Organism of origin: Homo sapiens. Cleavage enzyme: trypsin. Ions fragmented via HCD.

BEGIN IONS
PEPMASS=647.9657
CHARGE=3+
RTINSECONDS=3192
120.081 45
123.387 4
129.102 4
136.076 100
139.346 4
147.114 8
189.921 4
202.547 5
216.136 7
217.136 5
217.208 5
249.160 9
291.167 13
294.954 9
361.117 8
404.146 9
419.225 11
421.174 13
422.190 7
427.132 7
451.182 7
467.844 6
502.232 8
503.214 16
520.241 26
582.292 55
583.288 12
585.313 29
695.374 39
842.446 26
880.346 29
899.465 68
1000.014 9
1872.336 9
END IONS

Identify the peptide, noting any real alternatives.
  QEYVMNDYGFIYQGSK (confidence 99%)

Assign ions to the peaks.
y1 (147.114), y3 (291.167), y4 (419.225), y5 (582.292), y6 (695.374), y7 (842.446), y8 (899.465), b3 (421.174), b4 (520.241), b7 (880.346), y1-H2O (129.102), y2-H2O (216.136), b3-NH3 (404.146), b4-H2O (502.232), b4-NH3 (503.214), int. MND (361.117), immonium F (120.081), immonium Y (136.076)

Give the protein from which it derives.
Protein-glutamine gamma-glutamyltransferase 5 (TGM5, O43548), residues 158 to 173.

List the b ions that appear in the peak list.
b3, b4 and b7.